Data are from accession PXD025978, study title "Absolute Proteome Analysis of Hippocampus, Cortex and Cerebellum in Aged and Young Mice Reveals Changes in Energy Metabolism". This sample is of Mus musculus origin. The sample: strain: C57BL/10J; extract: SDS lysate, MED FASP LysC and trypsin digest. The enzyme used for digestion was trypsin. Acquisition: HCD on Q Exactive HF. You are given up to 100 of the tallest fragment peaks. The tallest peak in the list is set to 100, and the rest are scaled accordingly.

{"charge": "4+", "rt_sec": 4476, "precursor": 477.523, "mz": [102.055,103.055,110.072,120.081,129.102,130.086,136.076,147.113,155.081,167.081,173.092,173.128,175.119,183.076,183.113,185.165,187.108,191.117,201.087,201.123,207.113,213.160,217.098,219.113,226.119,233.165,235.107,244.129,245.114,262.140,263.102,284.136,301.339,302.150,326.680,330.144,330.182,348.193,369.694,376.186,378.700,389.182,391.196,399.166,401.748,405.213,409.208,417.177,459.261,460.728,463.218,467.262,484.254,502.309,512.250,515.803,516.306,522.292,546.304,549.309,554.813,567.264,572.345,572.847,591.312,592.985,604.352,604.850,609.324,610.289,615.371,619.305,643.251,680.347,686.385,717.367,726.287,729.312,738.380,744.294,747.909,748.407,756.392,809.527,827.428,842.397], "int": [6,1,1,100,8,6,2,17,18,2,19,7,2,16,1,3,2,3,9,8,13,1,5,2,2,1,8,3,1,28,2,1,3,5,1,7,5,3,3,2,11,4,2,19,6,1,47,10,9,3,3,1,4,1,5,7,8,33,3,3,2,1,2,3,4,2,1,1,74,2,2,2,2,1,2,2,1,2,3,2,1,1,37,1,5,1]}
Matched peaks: y1 +K at 147.113, y4 +AQR at 502.309, y9^2 at 554.813, y10^2 +V at 604.352, y13^2 +ASE at 747.909, b2 +LV at 213.160, y1-H2O at 129.102, y1-NH3 at 130.086, y9-NH3^2 at 546.304, a2 at 185.165, immonium E at 102.055, immonium H at 110.072, y10^2 iso1 at 604.850, y13^2 iso1 at 748.407
Peptide call: LVSLASEVQDLHLAQRK (90%)
Modifications: none; Intensity explained: 8%; Cleavages seen: 6 of 16; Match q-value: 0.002; From protein: Membrane-bound acylglycerophosphatidylinositol O-acyltransferase MBOAT7 (Mboat7, Q8CHK3); Position in protein: 112-128; Species: Mus musculus; Observed mass: 1906.063 Da